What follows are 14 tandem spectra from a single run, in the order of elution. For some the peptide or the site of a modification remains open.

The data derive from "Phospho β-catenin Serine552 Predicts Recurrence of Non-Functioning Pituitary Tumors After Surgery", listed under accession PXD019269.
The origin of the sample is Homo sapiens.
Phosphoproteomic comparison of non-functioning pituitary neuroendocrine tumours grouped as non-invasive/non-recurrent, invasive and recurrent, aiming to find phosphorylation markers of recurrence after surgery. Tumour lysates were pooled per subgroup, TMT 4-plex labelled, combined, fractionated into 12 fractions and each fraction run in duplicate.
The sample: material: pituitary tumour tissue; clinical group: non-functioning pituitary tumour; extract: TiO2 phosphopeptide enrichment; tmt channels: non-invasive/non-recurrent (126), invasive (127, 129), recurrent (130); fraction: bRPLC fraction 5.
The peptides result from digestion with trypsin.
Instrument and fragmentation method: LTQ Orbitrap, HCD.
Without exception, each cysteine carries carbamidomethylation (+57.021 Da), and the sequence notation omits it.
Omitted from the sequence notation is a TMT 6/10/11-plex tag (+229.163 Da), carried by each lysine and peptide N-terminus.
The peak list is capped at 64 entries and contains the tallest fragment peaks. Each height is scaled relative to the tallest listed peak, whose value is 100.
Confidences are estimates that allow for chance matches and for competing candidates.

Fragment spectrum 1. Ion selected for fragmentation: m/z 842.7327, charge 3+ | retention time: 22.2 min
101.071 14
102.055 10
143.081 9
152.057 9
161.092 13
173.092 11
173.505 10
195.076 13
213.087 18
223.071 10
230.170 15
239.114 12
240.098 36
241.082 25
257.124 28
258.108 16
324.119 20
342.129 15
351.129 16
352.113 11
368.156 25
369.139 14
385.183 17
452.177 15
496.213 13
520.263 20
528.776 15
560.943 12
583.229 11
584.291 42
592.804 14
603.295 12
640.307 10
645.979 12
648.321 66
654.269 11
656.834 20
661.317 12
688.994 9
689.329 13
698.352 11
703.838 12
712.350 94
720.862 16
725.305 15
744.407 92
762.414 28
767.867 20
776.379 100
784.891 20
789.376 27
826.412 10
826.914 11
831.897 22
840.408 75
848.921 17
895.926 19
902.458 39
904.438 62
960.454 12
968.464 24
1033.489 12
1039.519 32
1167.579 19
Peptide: AACEQLHQQQQQQQEETAAA (confidence 99%)
Explained intensity: 58%
Cleavage: one end was not made by the enzyme
Annotation: 101.071 immonium Q | 102.055 immonium E | 143.081 y2-18 | 161.092 y2 | 173.092 internal-TA | 230.170 intact tag | 240.098 internal-EQ-18 | 257.124 internal-QQ | 258.108 internal-EQ | 385.183 internal-QQQ | 520.263 b7^2 | 584.291 b8^2 | 648.321 b9^2 | 661.317 b4 | 703.838 b10-17^2 | 712.350 b10^2 | 767.867 b11-17^2 | 776.379 b11^2 | 789.376 b5 | 831.897 b12-17^2 | 840.408 b12^2 | 895.926 b13-17^2 | 902.458 b6 | 904.438 b13^2 | 968.464 b14^2 | 1039.519 b7 | 1167.579 b8

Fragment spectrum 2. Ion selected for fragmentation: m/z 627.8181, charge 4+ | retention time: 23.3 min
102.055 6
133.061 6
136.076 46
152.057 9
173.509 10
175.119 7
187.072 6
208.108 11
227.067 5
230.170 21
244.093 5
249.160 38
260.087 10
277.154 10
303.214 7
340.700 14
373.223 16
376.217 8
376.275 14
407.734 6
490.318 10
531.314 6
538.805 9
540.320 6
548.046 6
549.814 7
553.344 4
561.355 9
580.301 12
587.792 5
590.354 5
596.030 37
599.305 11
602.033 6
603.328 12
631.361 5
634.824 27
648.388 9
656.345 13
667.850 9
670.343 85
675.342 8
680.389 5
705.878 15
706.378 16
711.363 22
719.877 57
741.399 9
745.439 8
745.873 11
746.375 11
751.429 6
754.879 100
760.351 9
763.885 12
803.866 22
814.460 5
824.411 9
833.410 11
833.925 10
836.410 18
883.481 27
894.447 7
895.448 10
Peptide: GEAAAERPGEAAVASS(ph)PSKAN (confidence 85%)
Explained intensity: 33%
Cleavage: one end was not made by the enzyme
Annotation: 102.055 immonium E | 133.061 y1 | 187.072 y2-17 | 230.170 intact tag | 373.223 y5^2 | 407.734 y6-98^2 | 561.355 y3 | 599.305 b10^2 | 603.328 parent-98^4 | 631.361 y4-17 | 634.824 b11^2 | 648.388 y4 | 670.343 b12^2 | 711.363 b13-17^2 | 719.877 b13^2 | 745.439 y5 | 814.460 y6-98

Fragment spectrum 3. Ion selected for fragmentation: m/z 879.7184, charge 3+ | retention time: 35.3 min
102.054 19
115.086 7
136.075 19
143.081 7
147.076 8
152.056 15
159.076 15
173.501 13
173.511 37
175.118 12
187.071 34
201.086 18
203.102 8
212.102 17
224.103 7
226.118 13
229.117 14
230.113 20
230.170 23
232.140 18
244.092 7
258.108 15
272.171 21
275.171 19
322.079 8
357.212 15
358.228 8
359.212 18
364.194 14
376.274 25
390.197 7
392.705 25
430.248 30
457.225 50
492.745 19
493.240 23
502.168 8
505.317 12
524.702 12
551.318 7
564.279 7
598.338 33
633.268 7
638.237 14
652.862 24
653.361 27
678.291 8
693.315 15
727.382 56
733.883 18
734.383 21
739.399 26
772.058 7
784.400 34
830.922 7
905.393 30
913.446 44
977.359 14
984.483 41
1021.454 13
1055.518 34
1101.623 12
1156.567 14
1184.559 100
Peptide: EAPAEGEAAEPGS(ph)PTAAEGEAASAAS (confidence 55%) / EAPAEGEAAEPGSPTAAEGEAASAAS(ph) (confidence 30%)
These differ only in where the modification sits.
Annotation (best match): 102.054 immonium E | 159.076 y2-18 | 230.113 y3-18 | 230.170 intact tag | 258.108 internal-AEG | 322.079 internal-PGS(ph) | 359.212 b1 | 430.248 b2 | 598.338 b4 | 727.382 b5 | 784.400 b6 | 913.446 b7 | 984.483 b8 | 1055.518 b9 | 1156.567 a10 | 1184.559 b10

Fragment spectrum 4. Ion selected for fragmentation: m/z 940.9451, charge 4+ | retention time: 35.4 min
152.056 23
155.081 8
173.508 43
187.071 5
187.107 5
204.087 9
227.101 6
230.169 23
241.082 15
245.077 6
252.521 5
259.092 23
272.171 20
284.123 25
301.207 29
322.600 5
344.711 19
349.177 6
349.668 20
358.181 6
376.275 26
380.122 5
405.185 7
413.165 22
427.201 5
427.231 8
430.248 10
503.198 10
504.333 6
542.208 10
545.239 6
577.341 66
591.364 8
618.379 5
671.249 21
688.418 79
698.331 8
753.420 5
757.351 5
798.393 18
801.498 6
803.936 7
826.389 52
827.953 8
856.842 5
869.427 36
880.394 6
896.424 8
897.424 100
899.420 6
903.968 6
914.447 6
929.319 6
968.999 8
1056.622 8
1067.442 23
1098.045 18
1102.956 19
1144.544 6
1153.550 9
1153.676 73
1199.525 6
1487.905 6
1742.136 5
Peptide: AEGNN(-nh3)QAPGEEEEEEEEATNTHPPASLPSQK (confidence 35%) / AEGN(-nh3)NQAPGEEEEEEEEATNTHPPASLPSQK (confidence 35%)
These differ only in where the modification sits.
Annotation (best match): 155.081 internal-PG | 187.071 internal-EG | 230.169 intact tag | 241.082 internal-EE-18 | 259.092 internal-EE | 284.123 internal-PGE | 301.207 b1 | 344.711 y4^2 | 376.275 y1 | 413.165 internal-PGEE | 430.248 b2 | 504.333 y2 | 542.208 internal-PGEEE | 577.341 y9^2 | 591.364 y3 | 671.249 internal-PGEEEE | 688.418 y4 | 698.331 b5 | 753.420 y12^2 | 798.393 a6 | 801.498 y5 | 803.936 y13^2 | 826.389 b6 | 869.427 a7 | 880.394 b7-17 | 897.424 b7 | 903.968 y15^2 | 1056.622 y8 | 1153.550 y19-17^2 | 1153.676 y9

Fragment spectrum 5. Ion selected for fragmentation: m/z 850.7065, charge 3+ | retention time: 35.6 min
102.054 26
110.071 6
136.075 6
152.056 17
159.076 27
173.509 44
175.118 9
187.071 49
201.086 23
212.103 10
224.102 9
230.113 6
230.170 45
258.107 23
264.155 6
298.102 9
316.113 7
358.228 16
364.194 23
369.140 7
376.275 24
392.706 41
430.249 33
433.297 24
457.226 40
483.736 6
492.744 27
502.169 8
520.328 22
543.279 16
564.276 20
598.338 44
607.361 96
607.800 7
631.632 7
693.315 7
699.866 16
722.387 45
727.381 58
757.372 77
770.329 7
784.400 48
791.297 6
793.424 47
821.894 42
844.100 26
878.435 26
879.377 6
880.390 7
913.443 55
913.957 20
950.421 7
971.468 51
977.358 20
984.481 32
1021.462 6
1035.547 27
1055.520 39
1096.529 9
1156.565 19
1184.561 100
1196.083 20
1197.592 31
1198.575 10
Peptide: EAPAEGEAAEPGS(ph)PTAAEGEAASAA (confidence 80%)
Annotation: 102.054 immonium E | 230.113 y3-18 | 230.170 intact tag | 258.107 internal-AEG | 298.102 internal-EGE-18 | 316.113 internal-EGE | 430.249 b2 | 598.338 b4 | 727.381 b5 | 784.400 b6 | 913.443 b7 | 984.481 b8 | 1055.520 b9 | 1156.565 a10 | 1184.561 b10

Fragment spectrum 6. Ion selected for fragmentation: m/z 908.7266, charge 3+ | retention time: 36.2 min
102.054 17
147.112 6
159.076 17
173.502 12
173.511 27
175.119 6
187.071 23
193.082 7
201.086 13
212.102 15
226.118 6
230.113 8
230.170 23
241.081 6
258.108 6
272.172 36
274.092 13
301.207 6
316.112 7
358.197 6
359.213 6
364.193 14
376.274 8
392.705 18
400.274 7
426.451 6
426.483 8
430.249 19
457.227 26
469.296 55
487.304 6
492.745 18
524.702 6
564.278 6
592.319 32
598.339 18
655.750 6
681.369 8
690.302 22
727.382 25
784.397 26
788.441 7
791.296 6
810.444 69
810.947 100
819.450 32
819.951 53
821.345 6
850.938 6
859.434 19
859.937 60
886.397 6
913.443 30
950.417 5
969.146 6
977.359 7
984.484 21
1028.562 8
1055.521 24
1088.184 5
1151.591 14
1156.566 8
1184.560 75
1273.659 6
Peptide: EAPAEGEAAEPGS(ph)PTAAEGEAASAASS (confidence 75%) / EAPAEGEAAEPGSPTAAEGEAAS(ph)AASS (confidence 10%)
These differ only in where the modification sits.
Annotation (best match): 102.054 immonium E | 193.082 y2 | 212.102 internal-AAS-18 | 230.113 internal-AAS | 230.170 intact tag | 258.108 internal-AEG | 316.112 internal-EGE | 359.213 b1 | 430.249 b2 | 598.339 b4 | 727.382 b5 | 784.397 b6 | 913.443 b7 | 984.484 b8 | 1055.521 b9 | 1156.566 a10 | 1184.560 b10

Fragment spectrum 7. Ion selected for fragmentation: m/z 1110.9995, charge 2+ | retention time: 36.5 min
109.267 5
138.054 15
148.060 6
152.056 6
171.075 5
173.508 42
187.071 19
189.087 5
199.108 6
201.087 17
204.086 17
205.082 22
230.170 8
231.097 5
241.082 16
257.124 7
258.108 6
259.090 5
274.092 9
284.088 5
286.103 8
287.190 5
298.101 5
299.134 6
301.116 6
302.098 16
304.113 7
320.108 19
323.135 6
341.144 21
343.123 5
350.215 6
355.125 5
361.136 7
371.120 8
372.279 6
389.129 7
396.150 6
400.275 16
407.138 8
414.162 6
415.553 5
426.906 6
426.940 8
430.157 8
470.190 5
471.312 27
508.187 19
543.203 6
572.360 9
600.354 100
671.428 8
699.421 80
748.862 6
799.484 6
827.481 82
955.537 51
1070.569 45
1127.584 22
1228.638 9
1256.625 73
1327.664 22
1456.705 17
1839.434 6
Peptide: GLAEVQQDGEAEEGATSDGE (confidence 99%)
Explained intensity: 78%
Cleavage: one end was not made by the enzyme
Annotation: 148.060 y1 | 171.075 internal-TS-18 | 187.071 y2-18 | 189.087 internal-TS | 201.087 internal-AE | 205.082 y2 | 230.170 intact tag | 231.097 internal-EE-28 | 241.082 internal-EE-18 | 257.124 internal-QQ | 258.108 internal-GEA | 259.090 internal-EE | 286.103 internal-TSD-18 | 287.190 b1 | 301.116 internal-QDG | 302.098 y3-18 | 304.113 internal-TSD | 320.108 y3 | 361.136 internal-TSDG | 372.279 a2 | 389.129 y4-18 | 400.275 b2 | 407.138 y4 | 430.157 internal-QDGE | 471.312 b3 | 508.187 y5 | 572.360 a4 | 600.354 b4 | 671.428 a5 | 699.421 b5 | 799.484 a6 | 827.481 b6 | 955.537 b7 | 1070.569 b8 | 1127.584 b9 | 1228.638 a10 | 1256.625 b10 | 1327.664 b11 | 1456.705 b12

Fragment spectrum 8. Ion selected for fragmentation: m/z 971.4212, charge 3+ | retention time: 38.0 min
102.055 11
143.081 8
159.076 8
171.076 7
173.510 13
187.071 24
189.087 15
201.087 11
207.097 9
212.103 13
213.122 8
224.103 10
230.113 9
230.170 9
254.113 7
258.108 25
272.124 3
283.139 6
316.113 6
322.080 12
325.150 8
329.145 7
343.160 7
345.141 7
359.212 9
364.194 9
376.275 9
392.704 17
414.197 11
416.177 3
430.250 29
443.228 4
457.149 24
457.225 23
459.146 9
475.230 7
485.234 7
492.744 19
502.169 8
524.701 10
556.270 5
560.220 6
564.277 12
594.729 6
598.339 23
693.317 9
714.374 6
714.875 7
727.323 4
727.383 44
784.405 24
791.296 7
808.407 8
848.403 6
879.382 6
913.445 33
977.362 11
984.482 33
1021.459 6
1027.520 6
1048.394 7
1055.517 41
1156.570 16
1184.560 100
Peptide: EAPAEGEAAEPGS(ph)PTAAEGEAASAASSTS (confidence 60%) / EAPAEGEAAEPGSPTAAEGEAAS(ph)AASSTS (confidence 10%) / EAPAEGEAAEPGSPTAAEGEAASAAS(ph)STS (confidence 5%)
These differ only in where the modification sits.
Annotation (best match): 102.055 immonium E | 143.081 internal-AA | 159.076 internal-AS | 187.071 internal-EG | 189.087 y2-18 | 201.087 internal-AE | 207.097 y2 | 212.103 internal-AAS-18 | 230.113 internal-AAS | 230.170 intact tag | 254.113 internal-EAA-18 | 258.108 internal-AEG | 272.124 internal-EAA | 316.113 internal-EGE | 322.080 internal-PGS(ph) | 329.145 internal-GEAA | 359.212 b1 | 430.250 b2 | 598.339 b4 | 727.383 b5 | 784.405 b6 | 913.445 b7 | 984.482 b8 | 1027.520 a9 | 1055.517 b9 | 1156.570 a10 | 1184.560 b10

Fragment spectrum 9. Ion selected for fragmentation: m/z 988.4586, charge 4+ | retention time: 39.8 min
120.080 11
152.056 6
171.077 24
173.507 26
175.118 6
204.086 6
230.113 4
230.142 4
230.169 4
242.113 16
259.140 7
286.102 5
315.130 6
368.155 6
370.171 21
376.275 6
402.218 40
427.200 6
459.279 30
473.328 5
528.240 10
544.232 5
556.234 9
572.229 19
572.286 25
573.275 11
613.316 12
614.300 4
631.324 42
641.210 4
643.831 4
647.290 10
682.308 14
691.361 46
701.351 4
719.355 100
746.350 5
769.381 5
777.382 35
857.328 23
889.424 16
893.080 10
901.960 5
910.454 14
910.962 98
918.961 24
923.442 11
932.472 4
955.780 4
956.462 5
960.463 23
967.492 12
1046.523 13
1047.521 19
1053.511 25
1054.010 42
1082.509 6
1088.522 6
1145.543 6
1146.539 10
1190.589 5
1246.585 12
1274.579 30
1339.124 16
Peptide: GDP(ox)GFP(ox)GAQGEP(ox)GSQGEP(ox)GDPGLP(ox)GPP(ox)GLSIGDGDQRR (confidence 20%) / GDP(ox)GFP(ox)GAQGEP(ox)GSQGEPGDP(ox)GLP(ox)GPP(ox)GLSIGDGDQRR (confidence 5%) / GDP(ox)GFP(ox)GAQGEP(ox)GSQGEP(ox)GDP(ox)GLPGPP(ox)GLSIGDGDQRR (confidence 5%)
These differ only in where the modification sits.
Annotation (best match): 120.080 immonium F | 171.077 internal-P(ox)G | 175.118 y1 | 230.142 y3^2 | 230.169 intact tag | 242.113 internal-P(ox)GA | 286.102 internal-DP(ox)G | 315.130 internal-QGE | 370.171 internal-P(ox)GAQ | 402.218 b2 | 459.279 y3 | 556.234 internal-P(ox)GAQGE | 572.229 internal-P(ox)GSQGE | 572.286 b4 | 613.316 y5-18 | 614.300 y5-17 | 631.324 y5 | 643.831 y12^2 | 691.361 a5 | 701.351 b5-18 | 719.355 b5 | 746.350 y6 | 777.382 y15^2 | 889.424 b7 | 893.080 y27^3 | 901.960 y18-18^2 | 910.962 y18^2 | 960.463 b8 | 1053.511 y21^2 | 1054.010 y21^2 M+1 | 1088.522 b9 | 1145.543 b10 | 1146.539 y23^2 | 1246.585 a11 | 1274.579 b11 | 1339.124 y27^2

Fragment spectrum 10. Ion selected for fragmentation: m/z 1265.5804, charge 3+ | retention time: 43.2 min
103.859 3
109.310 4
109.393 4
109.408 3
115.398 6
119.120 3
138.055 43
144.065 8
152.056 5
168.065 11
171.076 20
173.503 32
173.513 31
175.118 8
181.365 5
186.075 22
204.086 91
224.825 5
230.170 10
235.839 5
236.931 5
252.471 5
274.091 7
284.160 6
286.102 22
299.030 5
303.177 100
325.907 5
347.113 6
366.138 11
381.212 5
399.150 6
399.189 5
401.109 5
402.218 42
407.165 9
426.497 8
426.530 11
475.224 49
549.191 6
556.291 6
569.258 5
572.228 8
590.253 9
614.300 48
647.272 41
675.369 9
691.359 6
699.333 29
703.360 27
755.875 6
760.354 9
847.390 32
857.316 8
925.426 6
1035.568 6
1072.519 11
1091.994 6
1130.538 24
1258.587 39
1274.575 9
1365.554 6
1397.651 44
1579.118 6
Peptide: GDPGFP(ox)GAQGEP(ox)GSQGEP(ox)GDP(ox)GLP(ox)GPP(ox)GLSIGDGDQR (confidence 35%)
Annotation: 171.076 internal-P(ox)G | 175.118 y1 | 230.170 intact tag | 284.160 internal-P(ox)GL | 286.102 internal-P(ox)GD | 303.177 y2 | 381.212 internal-LP(ox)GP | 399.150 internal-P(ox)GDP(ox) | 399.189 internal-DP(ox)GL | 402.218 b2 | 475.224 y4 | 556.291 b4 | 569.258 internal-P(ox)GDP(ox)GL | 572.228 internal-P(ox)GSQGE | 590.253 y5 | 614.300 y12^2 | 647.272 y6 | 675.369 a5 | 699.333 y14^2 | 703.360 b5 | 755.875 y15^2 | 760.354 y7 | 847.390 y8 | 1072.519 b9 | 1130.538 y11 | 1258.587 b11 | 1397.651 y14

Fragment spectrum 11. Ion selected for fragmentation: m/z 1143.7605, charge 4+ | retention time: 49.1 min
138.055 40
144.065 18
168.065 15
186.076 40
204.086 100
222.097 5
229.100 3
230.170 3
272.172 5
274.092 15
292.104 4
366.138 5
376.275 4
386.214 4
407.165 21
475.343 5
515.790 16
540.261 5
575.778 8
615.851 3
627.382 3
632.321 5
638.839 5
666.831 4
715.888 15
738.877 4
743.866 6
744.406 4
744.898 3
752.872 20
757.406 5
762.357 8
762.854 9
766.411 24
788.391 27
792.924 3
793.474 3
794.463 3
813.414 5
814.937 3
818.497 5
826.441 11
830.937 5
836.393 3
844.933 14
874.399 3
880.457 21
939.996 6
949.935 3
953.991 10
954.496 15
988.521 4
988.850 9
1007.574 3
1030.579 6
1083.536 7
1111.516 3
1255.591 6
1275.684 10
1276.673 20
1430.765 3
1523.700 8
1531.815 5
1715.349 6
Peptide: REFITGDVEPTDAES(ph)EWHS(ph)EN(deam)EEEEKLAGDM(ox)K (confidence 55%)
Annotation: 230.170 intact tag | 376.275 y1 | 638.839 b9^2 | 1276.673 b9

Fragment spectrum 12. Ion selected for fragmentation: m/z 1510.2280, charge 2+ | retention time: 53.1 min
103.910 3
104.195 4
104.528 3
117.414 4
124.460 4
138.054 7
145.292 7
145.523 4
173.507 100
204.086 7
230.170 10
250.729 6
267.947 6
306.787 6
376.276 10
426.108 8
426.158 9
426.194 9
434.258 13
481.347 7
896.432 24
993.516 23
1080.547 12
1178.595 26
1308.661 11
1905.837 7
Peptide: GFYPSDISVEWESNGQPENNYK as its M+1 isotope (confidence 40%) / GFYPSDISVEWESN(deam)GQPENNYK (confidence 15%)
Deamidation and a 13C precursor both add about 1 Da.
Annotation (best match): 230.170 intact tag | 376.276 y1 | 434.258 b2 | 896.432 b6 | 993.516 y6 | 1178.595 y8

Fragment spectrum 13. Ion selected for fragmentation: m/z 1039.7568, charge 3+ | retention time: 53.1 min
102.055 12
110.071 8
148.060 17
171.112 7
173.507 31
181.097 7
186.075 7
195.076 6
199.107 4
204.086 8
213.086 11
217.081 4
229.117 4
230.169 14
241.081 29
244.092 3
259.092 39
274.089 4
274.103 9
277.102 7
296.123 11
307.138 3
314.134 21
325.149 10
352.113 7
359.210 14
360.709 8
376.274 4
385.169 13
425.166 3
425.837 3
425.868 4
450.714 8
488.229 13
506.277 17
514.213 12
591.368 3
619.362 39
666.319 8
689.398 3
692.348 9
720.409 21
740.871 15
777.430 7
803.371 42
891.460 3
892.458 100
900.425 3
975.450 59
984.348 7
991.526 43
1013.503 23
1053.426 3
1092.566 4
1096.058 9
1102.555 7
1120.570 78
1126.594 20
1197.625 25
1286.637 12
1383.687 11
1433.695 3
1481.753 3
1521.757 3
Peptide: EFITGDVEPTDAESEWHS(ph)ENEEEE (confidence 75%) / EFITGDVEPTDAES(ph)EWHSENEEEE (confidence 20%)
These differ only in where the modification sits.
Annotation (best match): 102.055 immonium E | 110.071 immonium H | 148.060 y1 | 171.112 internal-PT-28 | 181.097 internal-PT-18 | 199.107 internal-PT | 217.081 internal-TD | 229.117 internal-VE | 230.169 intact tag | 244.092 internal-EN | 259.092 y2-18 | 274.103 internal-TGD | 277.102 y2 | 296.123 internal-PTD-18 | 314.134 internal-PTD | 359.210 b1 | 385.169 internal-PTDA | 506.277 b2 | 514.213 internal-PTDAE | 591.368 a3 | 619.362 b3 | 720.409 b4 | 777.430 b5 | 892.458 b6 | 984.348 y8-98 | 991.526 b7 | 1092.566 a8 | 1102.555 b8-18 | 1120.570 b8 | 1433.695 b11

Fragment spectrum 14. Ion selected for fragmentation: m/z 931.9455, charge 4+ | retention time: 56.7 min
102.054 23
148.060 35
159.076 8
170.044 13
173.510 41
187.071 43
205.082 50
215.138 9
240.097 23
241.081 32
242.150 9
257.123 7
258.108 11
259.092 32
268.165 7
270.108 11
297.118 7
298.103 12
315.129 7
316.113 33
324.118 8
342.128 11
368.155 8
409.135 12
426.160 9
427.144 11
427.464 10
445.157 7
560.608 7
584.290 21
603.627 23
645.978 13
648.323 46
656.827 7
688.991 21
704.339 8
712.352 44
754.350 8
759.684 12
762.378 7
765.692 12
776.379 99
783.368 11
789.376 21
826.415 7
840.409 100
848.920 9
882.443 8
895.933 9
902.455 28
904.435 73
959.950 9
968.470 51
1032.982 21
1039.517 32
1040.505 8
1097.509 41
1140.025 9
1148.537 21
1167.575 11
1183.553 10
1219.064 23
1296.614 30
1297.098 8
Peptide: AACEQLHQQQQQQQEETAAATLLLQGEEEGE (confidence 99%)
Explained intensity: 73%
Cleavage: one end was not made by the enzyme
Annotation: 102.054 immonium E | 148.060 y1 | 187.071 y2-18 | 205.082 y2 | 215.138 internal-TL | 240.097 internal-EQ-18 | 241.081 internal-EE-18 | 242.150 internal-QL | 257.123 internal-QQ | 258.108 internal-EQ | 259.092 internal-EE | 297.118 internal-QGE-18 | 315.129 internal-QGE | 316.113 y3-18 | 445.157 y4-18 | 584.290 b8^2 | 648.323 b9^2 | 712.352 b10^2 | 776.379 b11^2 | 789.376 b5 | 840.409 b12^2 | 895.933 b13-17^2 | 902.455 b6 | 904.435 b13^2 | 959.950 b14-17^2 | 968.470 b14^2 | 1032.982 b15^2 | 1039.517 b7 | 1097.509 b16^2 | 1167.575 b8 | 1183.553 b18^2 | 1219.064 b19^2 | 1296.614 b21-17^2